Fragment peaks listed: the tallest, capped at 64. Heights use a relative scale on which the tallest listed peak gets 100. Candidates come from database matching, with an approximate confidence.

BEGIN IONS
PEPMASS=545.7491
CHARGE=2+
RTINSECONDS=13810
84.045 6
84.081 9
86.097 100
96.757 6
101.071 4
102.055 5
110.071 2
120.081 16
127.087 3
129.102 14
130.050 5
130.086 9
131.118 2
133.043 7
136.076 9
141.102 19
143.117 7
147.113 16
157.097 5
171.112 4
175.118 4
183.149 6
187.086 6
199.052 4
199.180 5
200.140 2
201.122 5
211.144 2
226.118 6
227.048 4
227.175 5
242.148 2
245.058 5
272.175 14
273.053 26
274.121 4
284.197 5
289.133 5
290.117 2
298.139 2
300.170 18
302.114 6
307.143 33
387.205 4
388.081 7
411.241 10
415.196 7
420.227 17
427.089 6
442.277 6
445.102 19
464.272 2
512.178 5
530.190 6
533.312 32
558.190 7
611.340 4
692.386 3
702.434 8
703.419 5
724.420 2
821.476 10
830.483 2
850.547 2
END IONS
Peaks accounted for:
147.113,y1 +K
307.143,y2 +C[+57.0215]
420.227,y3 +L
533.312,y4 +L
703.419,y6 +GI
273.053,b2 +C[+39.9949]E
388.081,b3 +D
445.102,b4 +G
558.190,b5 +I
129.102,y1-H2O
130.086,y1-NH3
289.133,y2-H2O
290.117,y2-NH3
427.089,b4-H2O
245.058,a2
530.190,a5
143.117,int. GI-CO
171.112,int. GI
199.180,int. IL-CO
227.175,int. IL
274.121,int. LC[+57.0215]
284.197,int. GIL
387.205,int. LLC[+57.0215]
84.045,immonium E-H2O
84.081,immonium K-NH3
86.097,immonium L/I
102.055,immonium E
133.043,immonium C(cam)
Proposed peptide: C[+39.9949]EDGILLC[+57.0215]K
Match probability: 75%
Runners-up: none in contention
Precursor neutral mass: 1089.484 Da

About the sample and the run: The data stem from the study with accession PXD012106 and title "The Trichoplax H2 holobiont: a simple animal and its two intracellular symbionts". The sample derives from Trichoplax sp. H2. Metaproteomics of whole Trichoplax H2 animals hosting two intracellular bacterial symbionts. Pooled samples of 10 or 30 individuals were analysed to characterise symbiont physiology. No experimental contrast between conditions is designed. Proteins were proteolysed with trypsin. Fragmentation was carried out by HCD, with Q Exactive as the instrument.